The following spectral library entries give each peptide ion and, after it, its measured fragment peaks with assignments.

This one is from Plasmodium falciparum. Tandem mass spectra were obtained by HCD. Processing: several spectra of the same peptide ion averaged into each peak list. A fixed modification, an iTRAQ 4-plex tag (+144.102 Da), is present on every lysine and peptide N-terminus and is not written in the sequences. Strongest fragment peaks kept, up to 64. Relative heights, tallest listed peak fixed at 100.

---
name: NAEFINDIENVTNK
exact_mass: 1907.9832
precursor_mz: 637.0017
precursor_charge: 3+
mass_to_charge: [291.216, 606.303, 506.308, 459.234, 948.457, 405.259, 145.109, 136.076, 719.391, 127.087, 230.078, 201.124, 228.183, 244.094, 605.378, 578.309, 287.100, 259.153, 343.162, 110.072, 848.462, 175.120, 226.083, 388.233, 129.103, 663.319, 474.733, 720.383, 173.056, 186.124, 404.300, 831.439, 330.191, 833.433, 258.194, 718.420, 297.157, 431.239, 228.135, 226.119, 438.286, 702.400, 230.199, 348.238, 215.140, 301.201, 158.057, 243.135, 489.280, 402.249, 280.130, 183.113, 359.243, 420.258, 830.453, 229.119, 202.083, 143.118, 197.129, 214.119, 298.141, 931.432, 326.135, 488.299]
height: [100, 90, 86, 66, 46, 43, 41, 30, 25, 25, 22, 18, 16, 16, 16, 15, 15, 14, 14, 14, 13, 13, 12, 12, 12, 12, 11, 11, 11, 11, 11, 10, 10, 10, 10, 9, 9, 8, 8, 8, 8, 7, 7, 7, 7, 7, 7, 7, 7, 6, 6, 6, 6, 6, 6, 6, 6, 6, 6, 5, 5, 5, 5, 5]
ann: ["y(1)", "b(4)", "y(3)", "b(3)", "b(7)", "y(2)", "intact tag", null, "b(5)", null, "int(ND)", "int(VT)", null, "int(EN)", "y(4)", "a(4)", null, "b(1)", "int(IND)", null, "y(6)", null, "int(EN-18)", "y(2)-17", null, null, null, "b(5) M+1", null, "int(NV-28)", null, "y(6)-17", "b(2)", "b(6)", null, null, null, "a(3)", "int(IN)", null, null, "y(5)-17", null, null, "int(IE-28)", null, null, "int(IE)", "y(3)-17", null, null, "int(VT-18)", null, null, "y(6)-18", "int(DI)", "int(ND-28)", null, null, "int(NV)", null, "b(7)-17", null, "y(3)-18"]
ID confidence: 99%

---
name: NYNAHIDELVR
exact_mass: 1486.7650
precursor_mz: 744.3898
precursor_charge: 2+
mass_to_charge: [110.072, 175.120, 516.317, 229.156, 1343.675, 732.332, 600.386, 259.154, 136.076, 959.460, 145.109, 291.216, 881.488, 536.261, 607.299, 845.416, 385.173, 1229.633, 952.525, 551.260, 257.114, 1066.570, 618.288, 631.344, 387.273, 406.197, 129.103, 1122.525, 735.881, 158.093, 486.738, 1326.650, 246.157, 716.364, 422.218, 229.119, 147.113, 274.155, 101.071, 341.675, 231.158, 489.245, 972.472, 228.135, 462.738, 257.162, 498.259, 942.432, 342.216, 258.146, 579.304, 394.223, 405.260, 242.151, 701.475, 607.788, 508.265, 642.326, 372.683, 358.162, 471.295, 1355.647, 1357.654, 404.301]
height: [100, 71, 60, 55, 49, 43, 43, 42, 41, 40, 38, 35, 35, 34, 33, 26, 24, 23, 22, 21, 20, 20, 20, 19, 19, 17, 14, 14, 13, 12, 11, 11, 11, 11, 10, 10, 10, 10, 9, 9, 9, 9, 9, 9, 9, 8, 8, 8, 8, 8, 8, 7, 7, 7, 7, 7, 7, 7, 7, 6, 6, 6, 6, 6]
ann: ["H immonium", "y(1)", "y(4)", null, null, null, null, "b(1)", "Y immonium", null, "intact tag", null, "y(7)", "b(3)", "b(4)", null, null, "y(10)", "y(8)", "b(8)(2+)", null, "y(9)", null, "y(5)", "y(3)", null, null, null, "precursor-17(2+)", "y(1)-17", "b(7)(2+)", null, null, null, "b(2)", "int(ID)", null, null, null, null, "a(1)", null, "b(7)", null, null, "y(2)-17", null, null, null, null, "a(4)", "a(2)", null, null, null, null, "a(3)", null, "b(5)(2+)", "int(IDE)", null, null, null, null]
ID confidence: 99%

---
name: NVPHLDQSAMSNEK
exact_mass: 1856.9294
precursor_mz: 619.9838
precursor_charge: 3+
mass_to_charge: [410.726, 296.670, 291.215, 544.785, 474.756, 509.267, 534.303, 110.072, 518.272, 358.221, 592.334, 553.791, 752.370, 910.446, 420.258, 614.642, 282.673, 823.414, 145.109, 614.311, 1153.533, 353.213, 235.120, 419.240, 460.758, 455.275, 402.248, 613.976, 463.231, 228.183, 101.071, 1038.506, 820.445, 564.339, 251.151, 662.824, 504.275, 104.053, 1021.476, 244.093, 720.342, 539.791, 604.309, 1039.494, 705.419, 751.371, 653.818, 1106.571, 229.119, 216.099, 500.260, 357.179, 489.276, 857.917, 530.790, 751.863, 291.221, 466.249, 608.968, 849.411]
height: [100, 80, 56, 56, 52, 49, 46, 44, 44, 42, 41, 39, 35, 33, 32, 31, 31, 27, 21, 21, 19, 18, 17, 17, 15, 15, 15, 14, 13, 12, 12, 11, 10, 10, 10, 10, 8, 8, 8, 8, 7, 7, 7, 7, 7, 7, 7, 6, 6, 6, 5, 5, 4, 4, 4, 3, 3, 3, 2, 2]
ann: ["b(6)(2+)", "b(4)(2+)", "y(1)", "b(9)-18(2+)", "b(7)(2+)", "b(8)-18(2+)", "y(3)", "H immonium", "b(8)(2+)", "b(2)", "b(4)", "b(9)(2+)", "y(5)", "y(7)", "y(2)", "precursor-17(3+) M+1", null, "y(6)", "intact tag", "precursor-17(3+)", "y(9)", "b(5)(2+)", "int(PH)", null, null, "b(3)", "y(2)-18", "precursor-18(3+)", "int(PHLD)", null, "Q immonium", "y(8)", "b(6)", "a(4)", "int(HL)", "b(11)(2+)", null, "M immonium", "y(8)-17", "int(DQ)", null, null, "y(4)-17", "y(8) M+1", "b(5)", null, "b(11)-18(2+)", "b(9)", "int(LD)", "int(QS)", null, "int(LDQ)", null, null, null, null, null, "b(7)-17(2+)", null, null]
ID confidence: 99%

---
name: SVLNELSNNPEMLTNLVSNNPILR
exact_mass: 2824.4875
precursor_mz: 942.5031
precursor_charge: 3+
mass_to_charge: [813.458, 687.379, 912.527, 800.465, 498.340, 227.103, 291.215, 1115.583, 444.294, 662.829, 726.427, 612.383, 558.294, 136.076, 175.119, 331.210, 1025.610, 1139.653, 1240.701, 1001.540, 887.495, 145.109, 549.782, 199.108, 110.071, 358.143, 228.135, 232.141, 1098.558, 869.486, 211.144, 212.103, 481.313, 416.300, 183.149, 659.387, 129.102, 288.203, 654.318, 244.093, 559.341, 216.098, 404.299, 983.529, 184.072, 197.128, 648.832, 796.434, 607.322, 662.327, 671.343, 183.113, 215.139, 500.780, 329.182, 554.264, 957.493, 895.505, 709.399, 311.172, 158.092, 202.082, 143.118, 199.071]
height: [100, 89, 77, 59, 58, 44, 40, 36, 28, 27, 26, 25, 24, 24, 23, 21, 20, 19, 18, 18, 16, 16, 16, 16, 14, 13, 13, 13, 13, 12, 12, 11, 11, 10, 10, 10, 10, 10, 9, 9, 9, 9, 8, 8, 8, 7, 7, 7, 7, 7, 7, 7, 7, 7, 6, 6, 6, 6, 6, 5, 5, 5, 5, 4]
ann: ["y(7)", "b(5)", "y(8)", "b(6)", "y(4)", "int(PE)", null, "b(9)", "b(3)", null, "y(6)", "y(5)", null, null, "y(1)", "b(2)", "y(9)", "y(10)", "y(11)", "b(8)", "b(7)", "intact tag", null, "int(PE-28)", null, "int(PEM)", "int(LN)", "b(1)", "b(9)-17", "b(7)-18", "int(PI)", "int(NP)", "y(4)-17", "a(3)", "int(PI-28)", "a(5)", null, "y(2)", null, "int(NE)", null, "int(TN)", null, "b(8)-18", "int(SN-18)", "int(LT-18)", null, "y(7)-17", null, null, null, null, "int(LT)", null, "int(LTN)", null, null, "y(8)-17", "y(6)-17", "int(LTN-18)", "y(1)-17", "int(SN)", null, null]
ID confidence: 99%

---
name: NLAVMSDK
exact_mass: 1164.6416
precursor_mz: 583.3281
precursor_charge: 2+
mass_to_charge: [291.216, 624.316, 443.275, 145.108, 259.152, 493.275, 723.385, 372.237, 542.344, 794.422, 1021.549, 406.243, 404.300, 907.507, 228.183, 175.120, 136.076, 228.135, 299.172, 344.242, 231.157, 415.280, 875.443, 246.193, 514.349, 574.326, 673.385, 606.307, 301.200, 289.212, 420.259, 162.135, 475.265, 398.248, 402.248, 426.248, 405.259, 274.189, 230.198, 371.255, 1004.527, 240.135, 163.119, 348.237, 623.315, 155.118, 211.108, 183.113, 188.151, 143.109, 388.233, 143.118, 169.097, 1034.520, 143.103, 1033.521]
height: [100, 37, 37, 34, 30, 25, 20, 20, 19, 17, 14, 10, 9, 8, 8, 8, 7, 7, 6, 6, 6, 5, 4, 4, 4, 3, 3, 3, 3, 2, 2, 2, 2, 2, 2, 2, 2, 2, 2, 2, 2, 2, 2, 2, 2, 2, 2, 2, 2, 1, 1, 1, 1, 1, 1, 1]
ann: ["y(1)", "y(4)", "b(3)", "intact tag", "b(1)", "y(3)", "y(5)", "b(2)", "b(4)", "y(6)", null, "y(2)", null, "y(7)", null, null, null, null, null, "a(2)", "a(1)", "a(3)", "b(7)", null, "a(4)", "precursor-18(2+)", "b(5)", "y(4)-18", null, null, null, null, "y(3)-18", null, null, "b(3)-17", null, "y(1)-17", null, null, null, null, null, null, null, null, null, null, null, null, "y(2)-18", null, null, null, null, null]
ID confidence: 99%